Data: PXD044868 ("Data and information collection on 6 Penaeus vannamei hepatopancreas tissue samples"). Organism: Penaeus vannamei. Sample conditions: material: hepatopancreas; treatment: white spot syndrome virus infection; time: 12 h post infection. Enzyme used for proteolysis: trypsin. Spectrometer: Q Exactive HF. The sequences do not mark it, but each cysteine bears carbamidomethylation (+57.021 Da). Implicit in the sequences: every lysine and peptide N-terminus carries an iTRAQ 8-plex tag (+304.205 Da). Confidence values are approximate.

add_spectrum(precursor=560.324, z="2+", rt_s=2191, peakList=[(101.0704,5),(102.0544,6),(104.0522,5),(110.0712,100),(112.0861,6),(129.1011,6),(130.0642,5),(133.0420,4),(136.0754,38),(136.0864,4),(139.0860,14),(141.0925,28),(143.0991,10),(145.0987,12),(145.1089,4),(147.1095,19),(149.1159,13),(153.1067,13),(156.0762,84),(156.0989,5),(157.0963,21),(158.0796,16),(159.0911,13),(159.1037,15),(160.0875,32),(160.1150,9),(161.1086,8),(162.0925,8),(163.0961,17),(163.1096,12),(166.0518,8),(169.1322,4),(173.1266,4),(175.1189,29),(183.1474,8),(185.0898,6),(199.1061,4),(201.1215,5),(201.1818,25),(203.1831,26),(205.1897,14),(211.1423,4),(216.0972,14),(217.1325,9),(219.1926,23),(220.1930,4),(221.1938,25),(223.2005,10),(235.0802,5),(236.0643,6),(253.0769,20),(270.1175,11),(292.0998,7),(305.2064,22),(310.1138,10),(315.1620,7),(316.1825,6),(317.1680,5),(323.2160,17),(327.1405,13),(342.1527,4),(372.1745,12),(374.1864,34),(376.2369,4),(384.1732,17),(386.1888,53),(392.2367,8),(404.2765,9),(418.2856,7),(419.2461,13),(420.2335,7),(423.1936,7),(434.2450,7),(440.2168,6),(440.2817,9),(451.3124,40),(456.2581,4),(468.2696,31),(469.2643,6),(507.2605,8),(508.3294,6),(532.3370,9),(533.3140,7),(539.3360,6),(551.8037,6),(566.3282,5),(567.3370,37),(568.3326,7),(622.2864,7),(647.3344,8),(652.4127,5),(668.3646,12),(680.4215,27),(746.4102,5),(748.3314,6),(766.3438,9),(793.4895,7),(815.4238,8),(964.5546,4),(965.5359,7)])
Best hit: YVILGNH
Estimated confidence: 0.75
Could also be: YVLLGNH (0.25)
Ions assigned for the first candidate: imm(H) (110.0712); y1 (156.0762); imm(Y) (136.0754); b2 (567.3370); b1 (468.2696); b3 (680.4215); y3 (327.1405); y2 (270.1175); y3-NH3 (310.1138); a1 (440.2817); y4-NH3 (423.1936); b4 (793.4895); y4 (440.2168); a2 (539.3360); precursor-NH3++ (551.8037); b6 (964.5546)